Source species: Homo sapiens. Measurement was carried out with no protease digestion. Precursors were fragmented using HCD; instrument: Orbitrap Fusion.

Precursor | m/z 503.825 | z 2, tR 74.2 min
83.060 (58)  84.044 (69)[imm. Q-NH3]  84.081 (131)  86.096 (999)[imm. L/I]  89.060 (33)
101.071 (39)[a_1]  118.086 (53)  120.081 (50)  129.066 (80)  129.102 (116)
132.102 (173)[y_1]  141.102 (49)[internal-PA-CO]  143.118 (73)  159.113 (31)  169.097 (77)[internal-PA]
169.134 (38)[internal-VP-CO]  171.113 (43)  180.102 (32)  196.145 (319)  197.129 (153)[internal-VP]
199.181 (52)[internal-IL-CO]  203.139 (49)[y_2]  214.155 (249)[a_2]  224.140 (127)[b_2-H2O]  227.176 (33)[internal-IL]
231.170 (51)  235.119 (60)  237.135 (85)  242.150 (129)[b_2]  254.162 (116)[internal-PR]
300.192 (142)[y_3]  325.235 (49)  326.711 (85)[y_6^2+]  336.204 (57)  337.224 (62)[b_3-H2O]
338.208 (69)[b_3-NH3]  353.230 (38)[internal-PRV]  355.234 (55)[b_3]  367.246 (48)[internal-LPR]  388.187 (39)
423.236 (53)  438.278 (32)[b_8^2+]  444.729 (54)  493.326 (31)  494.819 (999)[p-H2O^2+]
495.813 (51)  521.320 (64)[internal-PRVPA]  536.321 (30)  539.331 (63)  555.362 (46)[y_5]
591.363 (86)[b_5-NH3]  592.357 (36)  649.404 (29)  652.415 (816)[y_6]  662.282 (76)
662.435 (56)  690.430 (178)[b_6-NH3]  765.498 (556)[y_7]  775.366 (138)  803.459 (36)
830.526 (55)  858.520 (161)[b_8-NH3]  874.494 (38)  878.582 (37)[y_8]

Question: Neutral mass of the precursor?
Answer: Take the m/z, subtract 1.00728, multiply what remains by 2, and you get 1005.635 Da.

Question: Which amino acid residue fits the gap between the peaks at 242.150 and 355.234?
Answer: Measured gap 113.084 versus residue mass 113.084: a match to leucine or isoleucine (L/I).

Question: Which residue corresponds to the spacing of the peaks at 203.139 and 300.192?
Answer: The peaks are 97.053 apart, matching proline (P) with residue mass 97.053.

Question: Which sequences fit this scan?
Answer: QILPRVPAL (confidence 99%)

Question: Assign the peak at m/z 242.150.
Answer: The signal at m/z 242.150 corresponds to b_2, namely the first 2 residues (QI), charge 1+.

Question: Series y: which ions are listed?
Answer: y1, y2, y3, y5, y6, y7 and y8.